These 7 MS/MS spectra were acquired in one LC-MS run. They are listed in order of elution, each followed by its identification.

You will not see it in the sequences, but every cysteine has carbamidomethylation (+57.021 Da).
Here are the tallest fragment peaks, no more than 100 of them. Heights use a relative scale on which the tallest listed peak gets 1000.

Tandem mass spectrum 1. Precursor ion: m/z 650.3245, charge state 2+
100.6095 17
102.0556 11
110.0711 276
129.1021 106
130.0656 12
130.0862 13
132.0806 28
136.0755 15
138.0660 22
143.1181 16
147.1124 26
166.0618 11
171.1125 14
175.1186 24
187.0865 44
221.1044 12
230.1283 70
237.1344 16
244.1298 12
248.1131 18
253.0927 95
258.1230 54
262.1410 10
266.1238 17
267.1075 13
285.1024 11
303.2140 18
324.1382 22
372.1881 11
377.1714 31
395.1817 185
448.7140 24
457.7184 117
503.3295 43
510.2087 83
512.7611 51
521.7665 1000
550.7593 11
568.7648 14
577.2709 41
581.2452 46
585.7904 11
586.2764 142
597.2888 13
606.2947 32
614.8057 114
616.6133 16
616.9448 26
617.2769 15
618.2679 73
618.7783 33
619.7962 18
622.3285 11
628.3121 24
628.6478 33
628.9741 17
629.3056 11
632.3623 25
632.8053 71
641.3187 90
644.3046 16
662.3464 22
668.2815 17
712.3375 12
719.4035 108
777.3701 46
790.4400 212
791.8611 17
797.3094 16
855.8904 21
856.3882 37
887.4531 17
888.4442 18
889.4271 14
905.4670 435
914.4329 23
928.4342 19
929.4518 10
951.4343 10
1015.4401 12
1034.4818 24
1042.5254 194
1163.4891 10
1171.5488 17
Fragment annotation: y1 = 147.1124; y2 = 303.2140; y4 = 503.3295; y6 = 719.4035; y7 = 790.4400; y8 = 905.4670; y9 = 1042.5254; y9++ = 521.7665; y10++ = 614.8057; b2 = 258.1230; b3 = 395.1817; b4 = 510.2087; b5 = 581.2452; b6 = 668.2815; b10++ = 577.2709; y1-H2O = 129.1021; y1-NH3 = 130.0862; y8-H2O = 887.4531; y8-NH3 = 888.4442; y9-H2O++ = 512.7611; y10-NH3++ = 606.2947; b3-H2O = 377.1714; a2 = 230.1283; parent-H2O++ = 641.3187; HD internal = 253.0927; Imm-E = 102.0556; Imm-H = 110.0711
Peptide call: AWHDASESIRK - 0.99
Chemical formula: C56H86N18O18 | Cleavages seen: 9 of 10 | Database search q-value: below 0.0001

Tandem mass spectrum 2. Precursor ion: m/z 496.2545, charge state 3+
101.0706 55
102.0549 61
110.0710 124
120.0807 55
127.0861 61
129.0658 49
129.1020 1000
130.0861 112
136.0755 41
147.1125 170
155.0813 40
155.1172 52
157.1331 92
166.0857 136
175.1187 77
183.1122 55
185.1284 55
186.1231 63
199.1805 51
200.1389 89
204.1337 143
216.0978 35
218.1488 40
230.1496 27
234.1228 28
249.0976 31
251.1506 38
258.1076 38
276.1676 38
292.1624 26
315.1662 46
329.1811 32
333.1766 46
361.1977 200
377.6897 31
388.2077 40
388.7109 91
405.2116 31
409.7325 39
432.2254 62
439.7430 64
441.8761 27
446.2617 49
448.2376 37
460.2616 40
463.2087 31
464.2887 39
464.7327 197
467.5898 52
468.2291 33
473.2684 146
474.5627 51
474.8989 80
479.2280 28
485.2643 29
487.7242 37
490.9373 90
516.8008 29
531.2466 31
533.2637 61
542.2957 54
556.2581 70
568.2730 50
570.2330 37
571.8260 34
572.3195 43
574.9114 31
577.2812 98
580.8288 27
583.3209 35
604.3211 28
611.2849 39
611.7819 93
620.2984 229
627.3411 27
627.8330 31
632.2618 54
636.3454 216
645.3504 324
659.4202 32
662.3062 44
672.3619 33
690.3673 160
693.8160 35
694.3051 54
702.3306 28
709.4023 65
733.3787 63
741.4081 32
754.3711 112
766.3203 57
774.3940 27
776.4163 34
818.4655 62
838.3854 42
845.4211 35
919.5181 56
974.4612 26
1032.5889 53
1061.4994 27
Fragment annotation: y1 = 175.1187; y2 = 276.1676; y3 = 405.2116; y4 = 533.2637; y5 = 620.2984; y6 = 733.3787; b2 = 185.1284; b5 = 542.2957; b7 = 754.3711; b7++ = 377.6897; a2 = 157.1331; Imm-Q = 101.0706; Imm-E = 102.0549
Peptide call: ALKDNPDISQETR - 0.90
Chemical formula: C61H103N19O24 | Cleavages seen: 8 of 12 | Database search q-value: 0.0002
Probably mixed in: AKEQLTKLEETAK [z=3] - y1 = 147.1125; b2 = 200.1389; y2 = 218.1488; b3 = 329.1811; y4 = 448.2376; y5 = 577.2812; y6 = 690.3673; y7 = 818.4655; y9 = 1032.5889

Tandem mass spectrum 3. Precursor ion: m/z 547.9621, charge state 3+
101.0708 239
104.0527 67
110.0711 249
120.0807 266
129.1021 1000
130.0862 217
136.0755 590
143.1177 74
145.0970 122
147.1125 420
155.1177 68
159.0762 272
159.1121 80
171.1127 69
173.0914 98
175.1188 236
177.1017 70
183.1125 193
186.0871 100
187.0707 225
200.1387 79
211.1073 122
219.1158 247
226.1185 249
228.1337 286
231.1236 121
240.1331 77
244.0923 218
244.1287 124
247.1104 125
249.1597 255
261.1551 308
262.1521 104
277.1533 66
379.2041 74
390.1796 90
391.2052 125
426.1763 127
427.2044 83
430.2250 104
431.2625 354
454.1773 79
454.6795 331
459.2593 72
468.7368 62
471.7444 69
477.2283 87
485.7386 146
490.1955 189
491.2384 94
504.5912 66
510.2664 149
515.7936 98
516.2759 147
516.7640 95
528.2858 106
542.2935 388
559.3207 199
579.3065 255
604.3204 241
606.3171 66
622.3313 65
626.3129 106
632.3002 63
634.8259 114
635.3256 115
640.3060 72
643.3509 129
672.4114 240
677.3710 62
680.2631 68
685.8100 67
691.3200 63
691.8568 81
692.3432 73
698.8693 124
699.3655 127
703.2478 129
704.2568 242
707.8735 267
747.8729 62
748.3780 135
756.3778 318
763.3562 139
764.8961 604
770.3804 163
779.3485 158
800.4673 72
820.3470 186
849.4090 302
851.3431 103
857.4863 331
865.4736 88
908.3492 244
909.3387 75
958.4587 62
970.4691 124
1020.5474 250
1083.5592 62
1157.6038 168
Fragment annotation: y1 = 147.1125; y2 = 261.1551; y4 = 431.2625; y5 = 559.3207; y6 = 672.4114; y7 = 800.4673; y8 = 857.4863; y9 = 1020.5474; y10 = 1157.6038; y10++ = 579.3065; y11++ = 643.3509; y12++ = 707.8735; y13++ = 764.8961; y13+++ = 510.2664; b2 = 228.1337; b5 = 622.3313; b8 = 970.4691; b8++ = 485.7386; b9 = 1083.5592; b10++ = 606.3171; b11++ = 634.8259; b13++ = 748.3780; y1-H2O = 129.1021; y1-NH3 = 130.0862; y2-NH3 = 244.1287; y12-H2O++ = 698.8693; y12-NH3++ = 699.3655; y13-NH3++ = 756.3778; b2-NH3 = 211.1073; b5-H2O = 604.3204; b8-NH3++ = 477.2283; b11-NH3++ = 626.3129; a2 = 200.1387; GL-CO internal = 143.1177; GL internal = 171.1127; GQ internal = 186.0871; NE internal = 244.0923; Imm-Q = 101.0708; Imm-H = 110.0711; Imm-Y = 136.0755; b11++ M+1 = 635.3256
Peptide call: LNEKHYGQLQGLNK - 0.99
Chemical formula: C72H116N22O22 | Cleavages seen: 13 of 13 | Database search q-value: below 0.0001

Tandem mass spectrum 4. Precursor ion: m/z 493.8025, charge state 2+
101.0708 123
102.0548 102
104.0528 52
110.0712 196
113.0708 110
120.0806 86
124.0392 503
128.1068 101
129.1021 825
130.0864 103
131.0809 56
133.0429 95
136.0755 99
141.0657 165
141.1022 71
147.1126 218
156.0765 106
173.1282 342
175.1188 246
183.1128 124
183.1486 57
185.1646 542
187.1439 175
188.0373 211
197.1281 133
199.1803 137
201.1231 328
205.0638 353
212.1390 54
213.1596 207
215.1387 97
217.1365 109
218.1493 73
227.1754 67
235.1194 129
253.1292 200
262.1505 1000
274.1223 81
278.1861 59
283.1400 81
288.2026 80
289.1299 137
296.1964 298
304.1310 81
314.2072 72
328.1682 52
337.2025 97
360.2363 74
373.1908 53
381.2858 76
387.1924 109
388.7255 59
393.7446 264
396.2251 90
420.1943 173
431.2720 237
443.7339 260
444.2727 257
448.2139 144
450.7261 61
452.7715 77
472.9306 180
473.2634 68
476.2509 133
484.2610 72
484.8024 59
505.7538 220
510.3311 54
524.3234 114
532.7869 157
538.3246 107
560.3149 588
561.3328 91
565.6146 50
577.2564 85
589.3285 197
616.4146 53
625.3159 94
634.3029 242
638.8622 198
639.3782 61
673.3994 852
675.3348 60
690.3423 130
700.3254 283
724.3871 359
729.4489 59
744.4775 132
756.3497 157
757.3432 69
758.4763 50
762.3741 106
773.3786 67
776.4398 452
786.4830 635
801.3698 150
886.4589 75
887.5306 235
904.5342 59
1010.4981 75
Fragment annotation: y1 = 175.1188; y3 = 360.2363; y4 = 431.2720; y5 = 560.3149; y6 = 673.3994; y6++ = 337.2025; y7 = 786.4830; y7++ = 393.7446; y8 = 887.5306; y8++ = 444.2727; b2 = 201.1231; b3 = 314.2072; b2-H2O = 183.1128; b3-H2O = 296.1964; b5-H2O = 538.3246; a2 = 173.1282; parent-H2O++ = 484.8024; Imm-E = 102.0548
Peptide call: VTILEAGKR - 0.99
Chemical formula: C43H79N13O13 | Cleavages seen: 7 of 8 | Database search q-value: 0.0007

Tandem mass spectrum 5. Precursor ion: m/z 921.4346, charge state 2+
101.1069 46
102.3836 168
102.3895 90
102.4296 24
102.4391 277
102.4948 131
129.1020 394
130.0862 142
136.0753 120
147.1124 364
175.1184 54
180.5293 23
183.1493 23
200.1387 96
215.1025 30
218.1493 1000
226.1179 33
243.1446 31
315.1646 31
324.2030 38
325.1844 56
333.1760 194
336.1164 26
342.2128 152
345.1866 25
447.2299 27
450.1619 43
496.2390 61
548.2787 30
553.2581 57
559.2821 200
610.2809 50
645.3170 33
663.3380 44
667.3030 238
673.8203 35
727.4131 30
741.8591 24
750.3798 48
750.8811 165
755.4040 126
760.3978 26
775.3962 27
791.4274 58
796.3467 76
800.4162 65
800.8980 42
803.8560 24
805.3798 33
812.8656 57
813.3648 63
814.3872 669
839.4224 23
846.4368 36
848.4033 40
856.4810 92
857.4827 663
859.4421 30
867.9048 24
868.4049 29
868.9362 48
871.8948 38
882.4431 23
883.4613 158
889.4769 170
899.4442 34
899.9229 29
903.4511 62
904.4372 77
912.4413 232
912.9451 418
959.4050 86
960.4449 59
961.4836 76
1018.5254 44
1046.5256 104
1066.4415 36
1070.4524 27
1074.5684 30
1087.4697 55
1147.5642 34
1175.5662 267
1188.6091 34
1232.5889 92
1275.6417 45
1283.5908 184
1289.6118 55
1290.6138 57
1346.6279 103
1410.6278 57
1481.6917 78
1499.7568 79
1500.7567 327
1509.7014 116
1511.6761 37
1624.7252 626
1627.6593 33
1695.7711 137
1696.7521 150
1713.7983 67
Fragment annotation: y1 = 147.1124; y2 = 218.1493; y3 = 333.1760; y4 = 496.2390; y5 = 553.2581; y6 = 610.2809; y7 = 667.3030; y8 = 796.3467; y9 = 959.4050; y10 = 1087.4697; y12 = 1283.5908; y15++ = 814.3872; y16++ = 871.8948; b2 = 215.1025; b5 = 559.2821; b7 = 755.4040; b8 = 883.4613; b9 = 1046.5256; b10 = 1175.5662; b11 = 1232.5889; b12 = 1289.6118; b13 = 1346.6279; b13++ = 673.8203; b14 = 1509.7014; b15 = 1624.7252; b15++ = 812.8656; b16 = 1695.7711; y1-H2O = 129.1020; y1-NH3 = 130.0862; y2-H2O = 200.1387; y3-H2O = 315.1646; y15-H2O++ = 805.3798; b15-H2O++ = 803.8560; a7 = 727.4131; a9 = 1018.5254; a14 = 1481.6917; PVQ internal = 325.1844; GYD internal = 336.1164; STR internal = 345.1866; Imm-K = 101.1069; Imm-Y = 136.0753; b15++ M+1 = 813.3648; b12 M+1 = 1290.6138
Peptide call: VDSTRPVQYEGGGYDAK - 0.99
Chemical formula: C79H120N22O29 | Cleavages seen: 13 of 16 | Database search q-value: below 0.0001

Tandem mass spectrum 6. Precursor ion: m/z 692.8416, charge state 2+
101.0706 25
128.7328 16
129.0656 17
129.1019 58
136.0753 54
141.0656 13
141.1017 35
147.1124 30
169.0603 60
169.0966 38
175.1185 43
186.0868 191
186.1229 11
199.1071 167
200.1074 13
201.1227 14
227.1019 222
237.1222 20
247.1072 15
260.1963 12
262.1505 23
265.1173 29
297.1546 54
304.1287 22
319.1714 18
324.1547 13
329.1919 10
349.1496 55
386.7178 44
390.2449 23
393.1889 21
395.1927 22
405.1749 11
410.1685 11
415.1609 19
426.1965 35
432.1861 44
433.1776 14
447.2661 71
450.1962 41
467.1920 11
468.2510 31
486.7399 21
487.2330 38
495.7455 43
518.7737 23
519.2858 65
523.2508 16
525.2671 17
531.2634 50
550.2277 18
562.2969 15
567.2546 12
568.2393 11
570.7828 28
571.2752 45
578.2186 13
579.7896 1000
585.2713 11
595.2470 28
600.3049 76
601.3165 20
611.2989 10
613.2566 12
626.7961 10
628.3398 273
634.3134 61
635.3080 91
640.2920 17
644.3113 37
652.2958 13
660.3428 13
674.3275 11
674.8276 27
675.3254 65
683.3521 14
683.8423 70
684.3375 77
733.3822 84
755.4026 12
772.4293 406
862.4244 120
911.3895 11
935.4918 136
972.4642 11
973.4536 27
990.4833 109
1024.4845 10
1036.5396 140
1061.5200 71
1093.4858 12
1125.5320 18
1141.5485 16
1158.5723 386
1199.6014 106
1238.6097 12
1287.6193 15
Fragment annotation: y1 = 175.1185; y2 = 262.1505; y3 = 319.1714; y4 = 447.2661; y5 = 562.2969; y7 = 772.4293; y7++ = 386.7178; y8 = 935.4918; y8++ = 468.2510; y9 = 1036.5396; y9++ = 518.7737; y10 = 1199.6014; y10++ = 600.3049; b2 = 186.0868; b3 = 349.1496; b4 = 450.1962; b5 = 613.2566; y7-NH3 = 755.4026; b2-NH3 = 169.0603; b4-H2O = 432.1861; b5-H2O = 595.2470; parent-H2O++ = 683.8423; parent-NH3++ = 684.3375; Imm-Q = 101.0706; Imm-Y = 136.0753
Peptide call: GQYTYPLDKGSR - 0.90
Chemical formula: C61H93N17O20 | Cleavages seen: 9 of 11 | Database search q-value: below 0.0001

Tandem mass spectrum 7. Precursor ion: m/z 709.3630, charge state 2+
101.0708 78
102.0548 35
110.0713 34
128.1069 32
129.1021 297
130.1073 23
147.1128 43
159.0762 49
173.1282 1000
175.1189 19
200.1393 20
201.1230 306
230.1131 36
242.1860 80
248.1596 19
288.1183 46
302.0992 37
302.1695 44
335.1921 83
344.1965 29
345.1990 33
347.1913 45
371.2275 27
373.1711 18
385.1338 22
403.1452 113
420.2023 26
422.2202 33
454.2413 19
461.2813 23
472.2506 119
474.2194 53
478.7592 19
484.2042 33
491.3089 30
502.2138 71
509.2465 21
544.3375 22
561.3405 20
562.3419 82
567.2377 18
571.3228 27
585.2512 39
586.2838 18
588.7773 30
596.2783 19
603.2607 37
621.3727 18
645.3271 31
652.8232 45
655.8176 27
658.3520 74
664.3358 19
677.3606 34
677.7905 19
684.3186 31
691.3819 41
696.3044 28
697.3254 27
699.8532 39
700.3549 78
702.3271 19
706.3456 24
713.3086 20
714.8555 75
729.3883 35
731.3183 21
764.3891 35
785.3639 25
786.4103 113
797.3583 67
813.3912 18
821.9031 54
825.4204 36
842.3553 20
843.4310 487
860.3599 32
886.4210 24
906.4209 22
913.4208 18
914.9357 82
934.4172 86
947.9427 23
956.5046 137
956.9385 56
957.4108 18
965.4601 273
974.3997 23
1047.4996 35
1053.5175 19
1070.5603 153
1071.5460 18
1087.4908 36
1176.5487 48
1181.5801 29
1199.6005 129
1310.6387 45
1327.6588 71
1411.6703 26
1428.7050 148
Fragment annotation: y1 = 175.1189; y4 = 420.2023; y6 = 696.3044; y7 = 797.3583; y8 = 934.4172; y9 = 1047.4996; y10 = 1176.5487; y10++ = 588.7773; y11++ = 652.8232; b2 = 242.1860; b3 = 371.2275; b5 = 621.3727; parent-H2O++ = 700.3549; Imm-E = 102.0548; Imm-H = 110.0713
Peptide call: IKELHTFEGMGR - 0.90
Chemical formula: C62H100N18O18S | Cleavages seen: 8 of 11 | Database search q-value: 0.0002

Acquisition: The digesting enzyme was trypsin. The peptide ions were fragmented by HCD; the mass spectrometer was Orbitrap Exploris 480.